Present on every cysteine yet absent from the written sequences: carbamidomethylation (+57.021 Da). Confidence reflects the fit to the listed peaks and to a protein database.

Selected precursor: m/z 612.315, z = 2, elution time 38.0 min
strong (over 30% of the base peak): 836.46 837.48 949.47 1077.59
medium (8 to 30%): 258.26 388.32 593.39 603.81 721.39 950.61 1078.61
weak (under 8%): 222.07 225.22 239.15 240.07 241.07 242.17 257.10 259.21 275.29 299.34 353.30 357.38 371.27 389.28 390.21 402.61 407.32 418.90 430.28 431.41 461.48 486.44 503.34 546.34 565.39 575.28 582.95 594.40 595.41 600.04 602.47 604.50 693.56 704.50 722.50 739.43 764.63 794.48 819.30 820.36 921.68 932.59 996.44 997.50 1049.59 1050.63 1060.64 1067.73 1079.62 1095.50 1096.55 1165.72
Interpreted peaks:
- 258.26: y2-NH3
- 275.29: y2
- 388.32: y3
- 389.28: y3 isotope
- 430.28: b4
- 431.41: b4 isotope
- 503.34: y4
- 593.39: b5
- 594.40: b5 isotope
- 721.39: b6
- 722.50: b6 isotope
- 794.48: y6
- 836.46: b7
- 837.48: b7 isotope
- 949.47: b8
- 950.61: b8 isotope
- 1067.73: y9
- 1077.59: b9
- 1078.61: b9 isotope
Interpretation: RAAMYQDIQK
Certainty: confident, 99%
Modifications: none
Share of listed intensity explained: 74%
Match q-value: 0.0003
Order not fixed by the main ion series: A2-M4

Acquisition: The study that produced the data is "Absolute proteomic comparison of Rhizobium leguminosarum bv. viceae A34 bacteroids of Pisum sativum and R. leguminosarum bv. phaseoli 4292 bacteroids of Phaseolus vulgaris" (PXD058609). Experimental condition: material: root nodule bacteroids. Peptides were generated by digestion with trypsin. The mass spectrometer used was LTQ Orbitrap, with CID as the fragmentation method. Low-resolution MS/MS; allow 0.5 m/z on fragment masses.